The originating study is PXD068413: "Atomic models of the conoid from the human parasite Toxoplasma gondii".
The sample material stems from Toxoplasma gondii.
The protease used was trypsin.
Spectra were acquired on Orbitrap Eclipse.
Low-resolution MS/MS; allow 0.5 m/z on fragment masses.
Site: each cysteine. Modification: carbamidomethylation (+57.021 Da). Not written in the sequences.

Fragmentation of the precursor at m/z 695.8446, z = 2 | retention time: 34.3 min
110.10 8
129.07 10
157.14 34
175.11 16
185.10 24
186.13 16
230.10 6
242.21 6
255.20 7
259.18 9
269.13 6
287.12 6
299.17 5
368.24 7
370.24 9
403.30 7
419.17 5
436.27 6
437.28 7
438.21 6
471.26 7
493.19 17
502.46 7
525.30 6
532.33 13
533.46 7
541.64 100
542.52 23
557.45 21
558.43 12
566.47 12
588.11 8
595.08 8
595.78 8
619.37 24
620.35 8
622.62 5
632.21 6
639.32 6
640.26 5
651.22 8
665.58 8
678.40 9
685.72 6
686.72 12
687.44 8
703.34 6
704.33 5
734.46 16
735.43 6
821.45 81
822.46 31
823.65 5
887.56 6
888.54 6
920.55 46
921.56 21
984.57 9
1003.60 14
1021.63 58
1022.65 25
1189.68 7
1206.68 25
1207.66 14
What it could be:
#1 ALGQTVSDSEIDR [almost certain]
Modified residues: none
Elemental formula: C56H95N17O24
Backbone bonds with an ion: 10 of 12
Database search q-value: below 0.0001
Source protein: Myosin regulatory light chain, putative (TGME49_315780, A0A125YT29)
Taxon: Toxoplasma gondii
Stretches of unproven order: A1-L2, I11-D12
Marked peaks: y7 = 821.45, y9 = 1021.63, y8 = 920.55, a2 or y1-H2O = 157.14, y7 13C = 822.46, y9 13C = 1022.65, y11 = 1206.68, b2 = 185.10, y5 = 619.37, y8 13C = 921.56, y6 = 734.46, y1 = 175.11, y9-H2O = 1003.60, y11 13C = 1207.66, y4 = 532.33, prec-H2O^2+ = 686.72, y10-H2O^2+ = 566.47, b4 = 370.24, y11-H2O^2+ = 595.08, y5 13C = 620.35, b5 = 471.26, y11-NH3 = 1189.68, y3 = 403.30, b7-H2O = 639.32, b3 = 242.21, y6 13C = 735.43